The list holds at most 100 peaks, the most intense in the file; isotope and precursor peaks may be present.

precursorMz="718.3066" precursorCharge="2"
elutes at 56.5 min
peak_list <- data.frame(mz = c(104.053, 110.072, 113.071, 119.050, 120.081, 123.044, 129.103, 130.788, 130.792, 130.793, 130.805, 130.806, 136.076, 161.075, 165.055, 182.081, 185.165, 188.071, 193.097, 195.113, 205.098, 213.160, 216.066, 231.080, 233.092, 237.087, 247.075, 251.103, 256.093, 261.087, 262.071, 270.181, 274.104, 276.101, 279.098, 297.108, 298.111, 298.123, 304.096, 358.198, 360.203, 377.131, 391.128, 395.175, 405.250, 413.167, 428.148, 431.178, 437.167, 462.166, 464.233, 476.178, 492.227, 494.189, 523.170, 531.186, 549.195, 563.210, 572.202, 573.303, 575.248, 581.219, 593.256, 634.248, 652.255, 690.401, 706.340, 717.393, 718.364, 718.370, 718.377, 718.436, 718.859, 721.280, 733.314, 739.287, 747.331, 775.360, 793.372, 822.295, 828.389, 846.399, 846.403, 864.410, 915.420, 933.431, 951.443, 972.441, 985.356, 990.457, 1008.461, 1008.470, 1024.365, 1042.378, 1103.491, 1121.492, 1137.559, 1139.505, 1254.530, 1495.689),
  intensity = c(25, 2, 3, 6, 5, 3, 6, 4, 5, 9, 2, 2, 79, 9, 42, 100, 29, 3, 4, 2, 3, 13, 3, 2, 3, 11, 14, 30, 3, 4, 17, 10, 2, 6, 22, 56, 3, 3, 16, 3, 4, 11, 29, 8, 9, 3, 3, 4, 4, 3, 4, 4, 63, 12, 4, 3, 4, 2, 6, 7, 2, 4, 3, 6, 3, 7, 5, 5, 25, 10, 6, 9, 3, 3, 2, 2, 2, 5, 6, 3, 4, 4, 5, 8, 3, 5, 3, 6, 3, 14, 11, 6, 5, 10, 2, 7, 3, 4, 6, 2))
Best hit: LVGYGTDSASGMDY
Chance of being right: 0.99
Other possibilities: none
PTMs: none
Formula: C61H90N14O24S
Precursor error: +0.9 ppm
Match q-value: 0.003
Organism: Homo sapiens
Peak labels: 104.053 [Imm-M], 136.076 [Imm-Y], 182.081 [y1], 185.165 [a2], 213.160 [b2], 247.075 [internal-MD], 256.093 [internal-GTD-18], 270.181 [b3], 274.104 [internal-GTD], 276.101 [internal-SGM], 279.098 [y2-18], 297.108 [y2], 298.111 [y2+i], 304.096 [internal-GMD], 391.128 [internal-SGMD], 428.148 [y3], 437.167 [internal-YGTD], 572.202 [y5], 573.303 [b6-18], 706.340 [b7], 775.360 [b8-18], 793.372 [b8], 846.399 [b9-18], 864.410 [b9], 933.431 [b10-18], 951.443 [b10], 985.356 [y10-18], 990.457 [b11-18], 1008.461 [b11], 1121.492 [b12-18], 1139.505 [b12], 1254.530 [b13]

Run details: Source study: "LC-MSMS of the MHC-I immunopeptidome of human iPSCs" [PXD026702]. The sample under study is from Homo sapiens. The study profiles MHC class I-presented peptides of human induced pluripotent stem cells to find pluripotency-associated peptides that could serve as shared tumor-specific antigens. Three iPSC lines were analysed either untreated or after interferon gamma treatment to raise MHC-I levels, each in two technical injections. Sample details: strain: Fibro-iPSC; material: cells; treatment: interferon gamma; dose: 40 ng/mL; time: 72 hours; extract: MHC class I immunoprecipitation (W6/32). Enzyme: none (no digestion step). The instrument used was Q Exactive HF.